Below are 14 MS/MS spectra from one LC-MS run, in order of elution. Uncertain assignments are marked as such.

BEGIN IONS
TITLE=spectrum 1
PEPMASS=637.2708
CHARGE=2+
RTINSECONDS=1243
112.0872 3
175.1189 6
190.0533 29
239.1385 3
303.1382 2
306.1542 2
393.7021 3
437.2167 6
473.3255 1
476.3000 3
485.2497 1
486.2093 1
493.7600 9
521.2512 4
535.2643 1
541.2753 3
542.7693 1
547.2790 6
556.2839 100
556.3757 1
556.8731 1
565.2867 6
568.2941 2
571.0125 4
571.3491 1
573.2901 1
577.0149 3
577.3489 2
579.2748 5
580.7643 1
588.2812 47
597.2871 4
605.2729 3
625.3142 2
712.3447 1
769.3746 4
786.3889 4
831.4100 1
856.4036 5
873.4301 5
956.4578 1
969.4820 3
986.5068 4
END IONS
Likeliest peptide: [+42.0106]-M[+15.9949]LSGSGS[+79.9663]QGRR
P(correct): 0.55
Next best: [+42.0106]-M[+15.9949]LSGS[+79.9663]GSQGRR 0.35
These differ only in where the modification sits.
Protein match: Caldesmon 1 (Cald1, D3Z6I7)
Fragment matches under the best match: 112.0872 is imm. R-NH3; 175.1189 is y1; 190.0533 is b1; 239.1385 is b2-CH4SO; 303.1382 is b2; 393.7021 is y8-H3PO4^2; 437.2167 is y9-H3PO4^2; 486.2093 is y9^2; 493.7600 is y10-H3PO4^2; 588.2812 is p-H3PO4^2; 605.2729 is p-CH4SO^2; 786.3889 is y8-H3PO4; 873.4301 is y9-H3PO4; 986.5068 is y10-H3PO4

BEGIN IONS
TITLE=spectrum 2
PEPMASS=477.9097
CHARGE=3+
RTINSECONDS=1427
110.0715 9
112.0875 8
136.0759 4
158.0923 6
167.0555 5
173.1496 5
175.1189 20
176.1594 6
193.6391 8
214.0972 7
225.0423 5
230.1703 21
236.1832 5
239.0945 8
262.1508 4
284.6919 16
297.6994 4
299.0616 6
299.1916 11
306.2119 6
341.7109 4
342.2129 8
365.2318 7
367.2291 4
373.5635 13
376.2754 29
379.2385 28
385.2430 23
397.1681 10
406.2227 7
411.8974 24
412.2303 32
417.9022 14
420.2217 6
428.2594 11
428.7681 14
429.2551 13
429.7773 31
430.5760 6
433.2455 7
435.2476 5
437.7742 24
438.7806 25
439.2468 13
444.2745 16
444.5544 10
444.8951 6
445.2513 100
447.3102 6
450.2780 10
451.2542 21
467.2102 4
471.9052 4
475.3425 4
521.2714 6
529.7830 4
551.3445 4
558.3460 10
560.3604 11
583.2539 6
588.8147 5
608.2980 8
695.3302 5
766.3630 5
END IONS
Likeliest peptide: [+229.1629]-RLS[+79.9663]ASSTGSTR
P(correct): 0.99
Calculated mass: 1430.7082 Da
Backbone bonds with an ion: 7 of 10
Protein match: Breast cancer anti-estrogen resistance protein 1 (Bcar1, Q61140)
Fragment matches: 112.0875 is imm. R-NH3; 158.0923 is y1-NH3; 175.1189 is y1; 193.6391 is b1^2; 230.1703 is whole tag; 284.6919 is b3-H3PO4^2; 420.2217 is y4; 445.2513 is p-H3PO4^3; 471.9052 is p-H2O^3; 521.2714 is y5; 608.2980 is y6; 695.3302 is y7; 766.3630 is y8

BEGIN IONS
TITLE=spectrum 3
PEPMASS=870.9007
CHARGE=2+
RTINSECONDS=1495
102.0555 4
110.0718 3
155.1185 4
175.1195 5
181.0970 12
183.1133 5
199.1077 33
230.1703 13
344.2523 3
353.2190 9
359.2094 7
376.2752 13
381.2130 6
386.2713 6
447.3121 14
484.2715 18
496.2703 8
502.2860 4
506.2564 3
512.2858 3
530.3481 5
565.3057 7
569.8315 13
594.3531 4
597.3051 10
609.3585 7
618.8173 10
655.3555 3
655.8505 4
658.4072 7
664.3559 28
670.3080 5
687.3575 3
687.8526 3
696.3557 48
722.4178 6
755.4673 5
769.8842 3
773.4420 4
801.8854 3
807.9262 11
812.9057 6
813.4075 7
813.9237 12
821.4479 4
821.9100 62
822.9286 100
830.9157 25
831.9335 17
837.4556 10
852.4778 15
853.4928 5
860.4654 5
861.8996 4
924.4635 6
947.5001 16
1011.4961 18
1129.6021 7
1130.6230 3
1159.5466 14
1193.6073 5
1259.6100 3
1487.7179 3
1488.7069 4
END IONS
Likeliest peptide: [+229.1629]-AGGS[+79.9663]PASYHGSTSPR
P(correct): 0.55
Fragment matches: 110.0718 is imm. H; 175.1195 is y1; 230.1703 is whole tag; 359.2094 is y3; 484.2715 is b4-H3PO4; 821.9100 is p-H3PO4^2; 861.8996 is p-H2O^2; 1159.5466 is y11

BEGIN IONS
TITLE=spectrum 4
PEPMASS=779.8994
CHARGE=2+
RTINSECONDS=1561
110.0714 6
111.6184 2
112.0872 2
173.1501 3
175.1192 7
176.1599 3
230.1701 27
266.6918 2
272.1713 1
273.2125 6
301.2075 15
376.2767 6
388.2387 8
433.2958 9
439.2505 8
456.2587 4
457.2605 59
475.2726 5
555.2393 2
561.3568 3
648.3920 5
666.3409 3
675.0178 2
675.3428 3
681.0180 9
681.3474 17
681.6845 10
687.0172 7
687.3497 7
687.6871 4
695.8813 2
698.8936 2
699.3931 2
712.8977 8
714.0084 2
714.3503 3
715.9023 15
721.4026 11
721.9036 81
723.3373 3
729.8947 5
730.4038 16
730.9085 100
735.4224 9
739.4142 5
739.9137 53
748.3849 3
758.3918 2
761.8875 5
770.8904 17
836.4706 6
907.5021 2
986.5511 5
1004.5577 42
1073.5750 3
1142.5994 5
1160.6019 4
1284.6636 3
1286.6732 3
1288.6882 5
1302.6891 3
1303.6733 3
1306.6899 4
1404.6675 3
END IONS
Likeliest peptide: [+229.1629]-ASS[+79.9663]PATSSQGK[+229.1629]
P(correct): 0.99
Calculated mass: 1557.7805 Da
Backbone bonds with an ion: 10 of 10
Protein match: Ribosome-binding protein 1 (Rrbp1, Q99PL5)
Fragment matches: 230.1701 is whole tag; 273.2125 is a1; 301.2075 is b1; 376.2767 is y1; 388.2387 is b2; 433.2958 is y2; 457.2605 is b3-H3PO4; 555.2393 is b3; 561.3568 is y3; 648.3920 is y4; 723.3373 is b5; 730.9085 is p-H3PO4^2; 735.4224 is y5; 770.8904 is p-H2O^2; 836.4706 is y6; 907.5021 is y7; 986.5511 is y8-H2O; 1004.5577 is y8; 1073.5750 is y9-H3PO4; 1160.6019 is y10-H3PO4

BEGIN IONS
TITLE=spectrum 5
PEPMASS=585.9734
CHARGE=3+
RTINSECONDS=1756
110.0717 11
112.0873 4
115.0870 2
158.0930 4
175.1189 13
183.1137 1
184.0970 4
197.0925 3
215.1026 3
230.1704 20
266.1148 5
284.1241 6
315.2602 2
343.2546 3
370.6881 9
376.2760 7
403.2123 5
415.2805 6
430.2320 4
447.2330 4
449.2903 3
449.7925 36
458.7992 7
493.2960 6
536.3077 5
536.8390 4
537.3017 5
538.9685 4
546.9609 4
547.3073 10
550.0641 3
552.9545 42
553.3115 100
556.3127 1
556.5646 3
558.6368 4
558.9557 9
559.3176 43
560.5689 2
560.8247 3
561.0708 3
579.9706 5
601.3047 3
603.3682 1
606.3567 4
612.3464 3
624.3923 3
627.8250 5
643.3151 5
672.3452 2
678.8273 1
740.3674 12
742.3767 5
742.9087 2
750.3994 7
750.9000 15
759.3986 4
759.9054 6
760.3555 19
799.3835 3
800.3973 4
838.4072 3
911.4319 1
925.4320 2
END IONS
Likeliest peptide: [+229.1629]-IK[+229.1629]ES[+79.9663]PSEQGSR
P(correct): 0.99
Calculated mass: 1754.8970 Da
Backbone bonds with an ion: 6 of 10
Protein match: Calmin (Clmn, Q8C5W0)
Fragment matches: 112.0873 is imm. R-NH3; 158.0930 is y1-NH3; 175.1189 is y1; 230.1704 is whole tag; 315.2602 is a1; 343.2546 is b1; 415.2805 is b3^2; 447.2330 is y4; 449.7925 is b4-H3PO4^2; 547.3073 is b5^2; 553.3115 is p-H3PO4^3; 579.9706 is p-H2O^3; 606.3567 is b7-H3PO4^2; 760.3555 is y7

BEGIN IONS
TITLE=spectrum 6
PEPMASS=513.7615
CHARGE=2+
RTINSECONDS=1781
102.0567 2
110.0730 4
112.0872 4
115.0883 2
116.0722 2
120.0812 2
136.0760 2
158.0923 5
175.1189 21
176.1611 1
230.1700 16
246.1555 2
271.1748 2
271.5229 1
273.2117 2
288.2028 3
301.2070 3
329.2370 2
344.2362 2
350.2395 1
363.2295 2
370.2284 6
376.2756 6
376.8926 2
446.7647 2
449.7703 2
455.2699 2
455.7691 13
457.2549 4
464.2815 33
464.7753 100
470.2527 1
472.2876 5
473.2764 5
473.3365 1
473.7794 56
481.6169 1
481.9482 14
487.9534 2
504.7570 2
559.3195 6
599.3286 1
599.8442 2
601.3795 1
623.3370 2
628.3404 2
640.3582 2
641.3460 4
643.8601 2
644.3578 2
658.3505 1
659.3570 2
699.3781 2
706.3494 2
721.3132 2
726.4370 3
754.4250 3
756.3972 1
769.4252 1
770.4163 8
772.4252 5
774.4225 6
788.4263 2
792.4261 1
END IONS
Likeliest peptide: [+229.1629]-AS[+79.9663]SPSLR
P(correct): 0.98
Calculated mass: 1025.5110 Da
Backbone bonds with an ion: 5 of 6
Protein match: LIM domain and actin-binding protein 1 (Lima1, Q9ERG0)
Fragment matches: 112.0872 is imm. R-NH3; 158.0923 is y1-NH3; 175.1189 is y1; 230.1700 is whole tag; 271.1748 is y2-NH3; 273.2117 is a1; 288.2028 is y2; 301.2070 is b1; 370.2284 is b2-H3PO4; 464.7753 is p-H3PO4^2; 472.2876 is y4; 504.7570 is p-H2O^2; 559.3195 is y5; 628.3404 is y6-H3PO4; 641.3460 is b5-H3PO4; 721.3132 is b5-H2O; 754.4250 is b6-H3PO4

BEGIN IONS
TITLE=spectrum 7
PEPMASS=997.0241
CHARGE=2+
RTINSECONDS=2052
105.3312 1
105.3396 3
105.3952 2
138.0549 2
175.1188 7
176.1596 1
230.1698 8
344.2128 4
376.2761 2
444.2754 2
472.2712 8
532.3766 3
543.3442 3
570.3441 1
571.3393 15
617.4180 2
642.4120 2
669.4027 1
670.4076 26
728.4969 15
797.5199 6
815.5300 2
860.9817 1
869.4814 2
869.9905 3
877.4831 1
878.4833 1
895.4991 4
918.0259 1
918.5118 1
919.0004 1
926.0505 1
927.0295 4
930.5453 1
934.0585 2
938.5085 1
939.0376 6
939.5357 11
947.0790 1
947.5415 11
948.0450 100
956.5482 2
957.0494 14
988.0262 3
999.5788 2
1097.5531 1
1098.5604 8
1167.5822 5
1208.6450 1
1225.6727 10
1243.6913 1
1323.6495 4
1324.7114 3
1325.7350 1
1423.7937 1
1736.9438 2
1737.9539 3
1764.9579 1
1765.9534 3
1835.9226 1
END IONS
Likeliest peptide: [+229.1629]-NQVVPESDS[+79.9663]PVK[+229.1629]R
P(correct): 0.90
Calculated mass: 1992.0447 Da
Backbone bonds with an ion: 9 of 12
Protein match: DNA ligase 1 (Lig1, P37913)
Fragment matches: 175.1188 is y1; 230.1698 is whole tag; 344.2128 is b1; 444.2754 is a2; 472.2712 is b2; 532.3766 is y2; 543.3442 is a3; 571.3393 is b3; 642.4120 is a4; 670.4076 is b4; 728.4969 is y4; 797.5199 is y5-H3PO4; 860.9817 is b12-H3PO4^2; 877.4831 is y5-H2O; 878.4833 is y5-H2O isotope; 895.4991 is y5; 948.0450 is p-H3PO4^2; 988.0262 is p-H2O^2; 999.5788 is y7-H3PO4; 1097.5531 is y7; 1098.5604 is b8; 1167.5822 is b9-H3PO4; 1225.6727 is y9-H3PO4; 1323.6495 is y9

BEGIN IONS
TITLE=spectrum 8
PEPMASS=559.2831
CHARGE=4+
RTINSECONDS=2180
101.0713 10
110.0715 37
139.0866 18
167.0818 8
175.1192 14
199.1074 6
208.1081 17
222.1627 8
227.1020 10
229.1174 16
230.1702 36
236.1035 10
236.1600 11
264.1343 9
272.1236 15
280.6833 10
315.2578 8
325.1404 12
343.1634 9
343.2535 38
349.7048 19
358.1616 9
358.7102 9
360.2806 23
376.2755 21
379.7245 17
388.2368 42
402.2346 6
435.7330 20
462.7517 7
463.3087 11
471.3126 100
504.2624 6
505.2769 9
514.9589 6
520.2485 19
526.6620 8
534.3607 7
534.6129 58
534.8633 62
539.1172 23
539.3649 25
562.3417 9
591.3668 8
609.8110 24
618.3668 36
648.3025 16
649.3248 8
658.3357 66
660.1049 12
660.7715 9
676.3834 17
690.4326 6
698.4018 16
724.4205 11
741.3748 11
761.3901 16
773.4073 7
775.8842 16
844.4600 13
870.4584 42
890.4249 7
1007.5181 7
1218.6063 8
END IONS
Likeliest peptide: [+229.1629]-IQPSS[+79.9663]PPPNHPSNHLFR
P(correct): 0.95
Calculated mass: 2233.0996 Da
Backbone bonds with an ion: 8 of 16
Protein match: Serine/threonine-protein kinase SIK3 (Sik3, Q6P4S6)
Fragment matches: 101.0713 is imm. Q; 110.0715 is imm. H; 175.1192 is y1; 230.1702 is whole tag; 315.2578 is a1; 343.2535 is b1; 435.7330 is y7^2; 471.3126 is b2; 504.2624 is y8^2; 609.8110 is y10^2; 649.3248 is y11-H2O^2; 658.3357 is y11^2; 724.4205 is b5-H3PO4; 741.3748 is y13-H3PO4^2; 773.4073 is y6; 870.4584 is y7; 1007.5181 is y8; 1218.6063 is y10

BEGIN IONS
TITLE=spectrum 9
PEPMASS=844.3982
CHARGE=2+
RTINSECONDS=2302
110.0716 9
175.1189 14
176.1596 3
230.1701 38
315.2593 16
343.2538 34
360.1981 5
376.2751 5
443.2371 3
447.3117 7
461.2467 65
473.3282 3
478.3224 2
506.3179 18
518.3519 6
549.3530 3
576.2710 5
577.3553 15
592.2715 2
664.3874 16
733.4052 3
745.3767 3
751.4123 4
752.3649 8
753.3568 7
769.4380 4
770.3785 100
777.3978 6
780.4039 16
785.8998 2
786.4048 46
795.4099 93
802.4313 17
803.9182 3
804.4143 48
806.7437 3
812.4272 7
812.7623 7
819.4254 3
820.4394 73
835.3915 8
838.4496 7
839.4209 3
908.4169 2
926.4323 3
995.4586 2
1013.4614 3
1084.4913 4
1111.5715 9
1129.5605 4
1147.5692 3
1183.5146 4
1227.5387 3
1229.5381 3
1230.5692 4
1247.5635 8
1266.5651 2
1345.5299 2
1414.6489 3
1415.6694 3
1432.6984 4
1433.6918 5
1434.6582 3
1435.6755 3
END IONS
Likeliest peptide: [+229.1629]-IYASSS[+79.9663]PPDTGQR
P(correct): 0.98
Calculated mass: 1686.7817 Da
Backbone bonds with an ion: 10 of 12
Protein match: 5'-AMP-activated protein kinase subunit gamma-2 (Prkag2, Q91WG5)
Fragment matches: 175.1189 is y1; 230.1701 is whole tag; 315.2593 is a1; 343.2538 is b1; 360.1981 is y3; 443.2371 is y4-H2O; 461.2467 is y4; 478.3224 is a2; 506.3179 is b2; 549.3530 is a3; 576.2710 is y5; 577.3553 is b3; 664.3874 is b4; 733.4052 is b5-H2O; 751.4123 is b5; 752.3649 is y7-H2O; 753.3568 is y7-NH3; 770.3785 is y7; 795.4099 is p-H3PO4^2; 820.4394 is b6-H3PO4; 835.3915 is p-H2O^2; 926.4323 is y9-H3PO4; 1013.4614 is y10-H3PO4; 1084.4913 is y11-H3PO4; 1129.5605 is b9-H3PO4; 1227.5387 is b9; 1247.5635 is y12-H3PO4; 1345.5299 is y12

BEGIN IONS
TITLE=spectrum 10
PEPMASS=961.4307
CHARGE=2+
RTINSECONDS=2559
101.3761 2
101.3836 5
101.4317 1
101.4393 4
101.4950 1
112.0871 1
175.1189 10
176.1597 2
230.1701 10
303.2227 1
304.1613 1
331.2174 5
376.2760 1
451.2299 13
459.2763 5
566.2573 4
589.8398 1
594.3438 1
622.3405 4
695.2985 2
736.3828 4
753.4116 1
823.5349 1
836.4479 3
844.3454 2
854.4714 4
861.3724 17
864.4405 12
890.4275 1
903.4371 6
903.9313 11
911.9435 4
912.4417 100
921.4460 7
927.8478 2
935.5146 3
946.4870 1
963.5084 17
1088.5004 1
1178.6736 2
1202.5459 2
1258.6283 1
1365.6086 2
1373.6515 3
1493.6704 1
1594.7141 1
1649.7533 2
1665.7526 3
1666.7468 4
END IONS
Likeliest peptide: [+229.1629]-TQYNQVPS[+79.9663]EDFER
P(correct): 0.99
Calculated mass: 1920.8458 Da
Backbone bonds with an ion: 11 of 12
Protein match: Coxsackievirus and adenovirus receptor homolog (Cxadr, P97792)
Fragment matches: 112.0871 is imm. R-NH3; 175.1189 is y1; 230.1701 is whole tag; 303.2227 is a1; 304.1613 is y2; 331.2174 is b1; 451.2299 is y3; 459.2763 is b2; 566.2573 is y4; 594.3438 is a3; 622.3405 is b3; 695.2985 is y5; 736.3828 is b4; 836.4479 is a5; 861.3724 is y7-H3PO4; 864.4405 is b5; 912.4417 is p-H3PO4^2; 935.5146 is a6; 946.4870 is b6-NH3; 963.5084 is b6; 1088.5004 is y9-H3PO4; 1202.5459 is y10-H3PO4; 1258.6283 is b9-H3PO4; 1365.6086 is y11-H3PO4; 1373.6515 is b10-H3PO4; 1493.6704 is y12-H3PO4; 1649.7533 is b12-H3PO4

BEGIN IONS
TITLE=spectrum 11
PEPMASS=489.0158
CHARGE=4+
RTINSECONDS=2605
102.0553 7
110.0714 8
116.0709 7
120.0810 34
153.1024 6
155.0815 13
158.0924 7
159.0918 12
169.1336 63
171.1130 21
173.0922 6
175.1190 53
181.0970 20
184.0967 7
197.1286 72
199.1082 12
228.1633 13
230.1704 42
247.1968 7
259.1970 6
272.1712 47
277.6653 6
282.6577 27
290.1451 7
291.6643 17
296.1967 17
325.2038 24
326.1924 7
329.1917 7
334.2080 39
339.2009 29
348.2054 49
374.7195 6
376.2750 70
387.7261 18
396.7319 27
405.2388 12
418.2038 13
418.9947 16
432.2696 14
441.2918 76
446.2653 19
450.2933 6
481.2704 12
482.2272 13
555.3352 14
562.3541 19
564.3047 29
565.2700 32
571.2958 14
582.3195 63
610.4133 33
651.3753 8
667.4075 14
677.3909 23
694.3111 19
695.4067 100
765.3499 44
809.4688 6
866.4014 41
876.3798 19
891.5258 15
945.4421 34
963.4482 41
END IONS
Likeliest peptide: [+229.1629]-HGGTIPVVPTAEFQDR
P(correct): 0.99
Calculated mass: 1952.0319 Da
Backbone bonds with an ion: 13 of 15
Protein match: Glutamate dehydrogenase 1, mitochondrial (Glud1, P26443)
Fragment matches: 102.0553 is imm. E; 110.0714 is imm. H; 120.0810 is imm. F; 155.0815 is int. TA-H2O; 158.0924 is y1-NH3; 169.1336 is int. PV-CO; 171.1130 is int. PT-CO; 173.0922 is int. TA; 175.1190 is y1; 181.0970 is int. PT-H2O; 197.1286 is int. PV; 199.1082 is int. PT; 230.1704 is whole tag; 282.6577 is b4-H2O^2; 290.1451 is y2; 291.6643 is b4^2; 296.1967 is int. PVV; 339.2009 is b5-H2O^2; 348.2054 is b5^2; 387.7261 is b6-H2O^2; 396.7319 is b6^2; 418.2038 is y3; 446.2653 is b7^2; 481.2704 is b3; 482.2272 is y8^2; 564.3047 is b4-H2O; 565.2700 is y4; 582.3195 is b4; 667.4075 is a5; 677.3909 is b5-H2O; 694.3111 is y5; 695.4067 is b5; 765.3499 is y6; 866.4014 is y7; 891.5258 is b7; 945.4421 is y8-H2O; 963.4482 is y8

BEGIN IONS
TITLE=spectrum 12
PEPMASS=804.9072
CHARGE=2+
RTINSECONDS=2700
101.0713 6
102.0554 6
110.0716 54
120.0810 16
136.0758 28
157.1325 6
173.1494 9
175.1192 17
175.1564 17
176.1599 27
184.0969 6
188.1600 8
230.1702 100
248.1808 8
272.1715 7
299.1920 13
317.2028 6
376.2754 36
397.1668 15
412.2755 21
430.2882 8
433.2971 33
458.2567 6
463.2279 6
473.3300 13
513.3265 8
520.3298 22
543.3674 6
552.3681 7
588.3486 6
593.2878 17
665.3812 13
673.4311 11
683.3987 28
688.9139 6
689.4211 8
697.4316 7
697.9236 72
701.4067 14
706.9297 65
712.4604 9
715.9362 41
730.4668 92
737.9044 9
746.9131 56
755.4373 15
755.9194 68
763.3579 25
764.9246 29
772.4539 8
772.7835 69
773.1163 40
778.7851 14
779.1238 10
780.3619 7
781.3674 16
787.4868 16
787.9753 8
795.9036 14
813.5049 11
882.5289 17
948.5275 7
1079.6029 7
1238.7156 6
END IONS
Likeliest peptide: [+229.1629]-S[+79.9663]ITST[+79.9663]PLSGK[+229.1629]
P(correct): 0.55
Next best: [+229.1629]-SITS[+79.9663]T[+79.9663]PLSGK[+229.1629] 0.15; [+229.1629]-SIT[+79.9663]ST[+79.9663]PLSGK[+229.1629] 0.15; [+229.1629]-S[+79.9663]ITS[+79.9663]TPLSGK[+229.1629] 0.10
These differ only in where the modification sits.
Protein match: Ankycorbin (Rai14, Q9EP71)
Fragment matches under the best match: 230.1702 is whole tag; 376.2754 is y1; 397.1668 is b1; 412.2755 is b2-H3PO4; 433.2971 is y2; 513.3265 is b3-H3PO4; 520.3298 is y3; 593.2878 is b3-H2O; 712.4604 is y5-H2O; 730.4668 is y5; 755.9194 is p-H3PO4^2; 781.3674 is b5-H3PO4; 795.9036 is p-H2O^2; 813.5049 is y6-H3PO4

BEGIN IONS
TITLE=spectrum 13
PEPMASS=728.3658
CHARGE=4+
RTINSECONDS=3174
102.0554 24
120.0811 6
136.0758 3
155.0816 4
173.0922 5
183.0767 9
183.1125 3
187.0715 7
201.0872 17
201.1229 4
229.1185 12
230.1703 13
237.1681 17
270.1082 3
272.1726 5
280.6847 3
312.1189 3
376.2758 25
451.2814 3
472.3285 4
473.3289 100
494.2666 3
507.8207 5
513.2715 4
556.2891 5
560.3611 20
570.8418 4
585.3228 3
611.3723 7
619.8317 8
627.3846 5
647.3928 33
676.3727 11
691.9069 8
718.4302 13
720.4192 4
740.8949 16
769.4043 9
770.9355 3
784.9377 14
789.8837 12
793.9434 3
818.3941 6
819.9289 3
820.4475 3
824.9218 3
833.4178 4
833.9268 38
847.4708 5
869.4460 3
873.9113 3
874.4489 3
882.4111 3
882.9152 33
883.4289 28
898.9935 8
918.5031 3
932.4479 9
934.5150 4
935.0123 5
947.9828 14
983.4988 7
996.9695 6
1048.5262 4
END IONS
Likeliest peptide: [+229.1629]-SSK[+229.1629]AS[+79.9663]LGS[+79.9663]LEGEVEAEASSPK[+229.1629]
P(correct): 0.40
Next best: [+229.1629]-S[+79.9663]SK[+229.1629]ASLGS[+79.9663]LEGEVEAEASSPK[+229.1629] 0.35; [+229.1629]-SS[+79.9663]K[+229.1629]ASLGS[+79.9663]LEGEVEAEASSPK[+229.1629] 0.25
These differ only in where the modification sits.
Protein match: AHNAK nucleoprotein (Ahnak, E9Q616)
Fragment matches under the best match: 102.0554 is imm. E; 173.0922 is int. EA-CO; 183.0767 is int. EA-H2O; 187.0715 is int. EG; 201.0872 is int. EA; 201.1229 is int. EV-CO; 229.1185 is int. EV; 230.1703 is whole tag; 237.1681 is y2^2; 272.1726 is y3-NH3^2; 280.6847 is y3^2; 376.2758 is y1; 451.2814 is b5-H3PO4^2; 473.3289 is y2; 507.8207 is b6-H3PO4^2; 560.3611 is y3; 585.3228 is b7^2; 619.8317 is b8-H3PO4^2; 647.3928 is y4; 676.3727 is b9-H3PO4^2; 718.4302 is y5; 740.8949 is b10-H3PO4^2; 769.4043 is b11-H3PO4^2; 789.8837 is b10^2; 818.3941 is b11^2; 833.9268 is b12-H3PO4^2; 847.4708 is y6; 873.9113 is b12-H2O^2; 882.9152 is b12^2; 918.5031 is y7; 932.4479 is b13^2; 947.9828 is b14-H3PO4^2; 983.4988 is b15-H3PO4^2; 996.9695 is b14^2

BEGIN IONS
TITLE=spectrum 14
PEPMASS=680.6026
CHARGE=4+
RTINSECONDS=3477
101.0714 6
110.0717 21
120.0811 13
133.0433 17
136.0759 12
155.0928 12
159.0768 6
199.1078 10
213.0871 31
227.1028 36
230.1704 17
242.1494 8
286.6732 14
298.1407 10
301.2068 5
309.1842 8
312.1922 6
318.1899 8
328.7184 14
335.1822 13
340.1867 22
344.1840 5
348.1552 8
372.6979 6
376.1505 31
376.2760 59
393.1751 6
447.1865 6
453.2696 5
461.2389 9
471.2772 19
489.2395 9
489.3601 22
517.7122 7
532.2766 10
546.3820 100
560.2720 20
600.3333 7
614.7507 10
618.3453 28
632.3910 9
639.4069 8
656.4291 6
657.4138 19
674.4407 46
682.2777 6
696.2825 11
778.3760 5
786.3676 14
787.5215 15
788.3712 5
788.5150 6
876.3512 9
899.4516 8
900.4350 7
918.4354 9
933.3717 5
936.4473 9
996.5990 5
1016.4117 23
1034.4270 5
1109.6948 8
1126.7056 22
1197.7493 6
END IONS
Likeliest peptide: [+229.1629]-AS[+79.9663]TFC[+57.0215]GTPDYIAPEILQGLK[+229.1629]
P(correct): 0.55
Next best: [+229.1629]-AST[+79.9663]FC[+57.0215]GTPDYIAPEILQGLK[+229.1629] 0.40
These differ only in where the modification sits.
Protein match: Protein kinase C delta type (Prkcd, P28867)
Fragment matches under the best match: 101.0714 is imm. Q; 120.0811 is imm. F; 133.0433 is imm. C(cam); 136.0759 is imm. Y; 159.0768 is int. GT; 199.1078 is int. TP; 213.0871 is int. PD; 227.1028 is int. PE; 230.1704 is whole tag; 242.1494 is int. LQ; 298.1407 is int. APE; 301.2068 is b1; 340.1867 is int. PEI; 376.1505 is int. PDY; 376.2760 is y1; 453.2696 is int. PEIL; 471.2772 is b3-H3PO4; 489.3601 is y2; 546.3820 is y3; 560.2720 is int. PDYIA; 618.3453 is b4-H3PO4; 656.4291 is y4-H2O; 657.4138 is y4-NH3; 674.4407 is y4; 778.3760 is b5-H3PO4; 787.5215 is y5; 876.3512 is b5; 933.3717 is b6; 936.4473 is b7-H3PO4; 1016.4117 is b7-H2O; 1034.4270 is b7; 1126.7056 is y8; 1197.7493 is y9

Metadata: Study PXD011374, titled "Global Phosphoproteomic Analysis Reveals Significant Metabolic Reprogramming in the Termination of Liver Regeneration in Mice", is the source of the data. The sample was obtained from Mus musculus. Sample details: material: liver; extract: phosphopeptides (IMAC enrichment). Proteolytic enzyme: trypsin. Fragmentation was carried out by HCD, with Q Exactive Plus as the instrument.